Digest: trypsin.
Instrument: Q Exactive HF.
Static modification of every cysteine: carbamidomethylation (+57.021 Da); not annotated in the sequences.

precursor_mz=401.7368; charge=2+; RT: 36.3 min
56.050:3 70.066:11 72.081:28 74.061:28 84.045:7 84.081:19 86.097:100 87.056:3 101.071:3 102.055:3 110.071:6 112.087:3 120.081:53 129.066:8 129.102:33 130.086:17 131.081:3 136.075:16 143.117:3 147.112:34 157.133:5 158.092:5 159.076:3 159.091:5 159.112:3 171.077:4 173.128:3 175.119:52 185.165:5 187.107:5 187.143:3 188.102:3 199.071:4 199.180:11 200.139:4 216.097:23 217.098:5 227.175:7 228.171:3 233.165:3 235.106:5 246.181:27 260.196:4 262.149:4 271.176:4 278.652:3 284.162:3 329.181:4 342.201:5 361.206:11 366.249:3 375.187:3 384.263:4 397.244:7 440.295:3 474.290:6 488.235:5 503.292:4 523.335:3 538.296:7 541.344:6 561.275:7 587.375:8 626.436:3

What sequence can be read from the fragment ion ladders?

A neutral mass of 801.459 Da follows from the precursor at m/z 401.7368 with charge 2+.

y-ion ladder, read starting at the C-terminus, from H2O plus a proton (19.018):
y1 147.112: +128.094 = K
y2 246.181: +99.069 = V
y3 361.206: +115.025 = D
y4 474.290: +113.084 = L/I
y5 587.375: +113.085 = L/I
Whole peptide (MH+) minus the last y ion: 215.09 = possibly N + T, or Q + S

b series from the N-terminal end, starting value H+ (1.007):
b2 216.097: +215.090 = possibly N + T, or Q + S
b3 329.181: +113.084 = L/I

Result: [gap 215.090]LLDVK, incomplete where a mass is shown. Each L may be isoleucine.

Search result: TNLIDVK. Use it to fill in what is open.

The gap of 215.090 is TN, calculated 215.091.
The whole peptide comes to 801.460 Da, against 801.459 measured.

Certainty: 0.99
Peak annotations:
- 147.112: y1
- 246.181: y2
- 361.206: y3
- 474.290: y4
- 587.375: y5
- 216.097: b2
- 329.181: b3
- 129.102: y1-H2O
- 130.086: y1-NH3
- 228.171: y2-H2O
- 199.071: b2-NH3
- 74.061: a1
- 188.102: a2
- 199.180: internal LI-CO
- 227.175: internal LI
- 342.201: internal LID
- 72.081: immonium V
- 84.081: immonium K-NH3
- 86.097: immonium L/I
- 87.056: immonium N
- 217.098: b2 iso1